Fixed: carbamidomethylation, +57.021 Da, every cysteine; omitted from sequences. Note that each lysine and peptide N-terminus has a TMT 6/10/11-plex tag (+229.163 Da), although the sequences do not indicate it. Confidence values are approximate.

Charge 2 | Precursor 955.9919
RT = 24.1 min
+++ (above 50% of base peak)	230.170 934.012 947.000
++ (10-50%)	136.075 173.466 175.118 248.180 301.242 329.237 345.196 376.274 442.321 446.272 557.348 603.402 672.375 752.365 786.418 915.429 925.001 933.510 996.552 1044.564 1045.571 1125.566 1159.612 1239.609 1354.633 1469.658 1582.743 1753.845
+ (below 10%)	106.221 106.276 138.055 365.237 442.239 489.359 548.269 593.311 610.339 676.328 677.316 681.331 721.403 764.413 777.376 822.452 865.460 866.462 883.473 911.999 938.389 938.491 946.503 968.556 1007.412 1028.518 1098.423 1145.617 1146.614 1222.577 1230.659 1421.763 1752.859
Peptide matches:
#1 VLDDNPLYANQTYR (0.99)
Chemical formula: C82[13C]4H132N21[15N]O27; Calculated mass: 1909.9737 Da; Precursor error: -2.3 ppm; Share of listed intensity explained: 51%; Bond coverage: 10 of 13; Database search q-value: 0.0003; Species: Chaetomium thermophilum; Order not fixed by the main ion series: N10-Y13
Peak identities: 136.075 [Imm-Y], 175.118 [y1], 230.170 [cleaved tag], 301.242 [a1], 329.237 [b1], 442.321 [b2], 557.348 [b3], 672.375 [b4], 681.331 [y5], 752.365 [y6], 786.418 [b5], 865.460 [b6-H2O], 883.473 [b6], 915.429 [y7], 968.556 [a7], 996.552 [b7], 1028.518 [y8], 1125.566 [y9], 1159.612 [b8], 1222.577 [y10-NH3], 1230.659 [b9], 1239.609 [y10], 1354.633 [y11], 1469.658 [y12], 1582.743 [y13]

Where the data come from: Sample organism: Thermochaetoides thermophila. Digestion of the proteins employed trypsin. Mass spectrometer: Q Exactive Plus. Fragmentation method: HCD.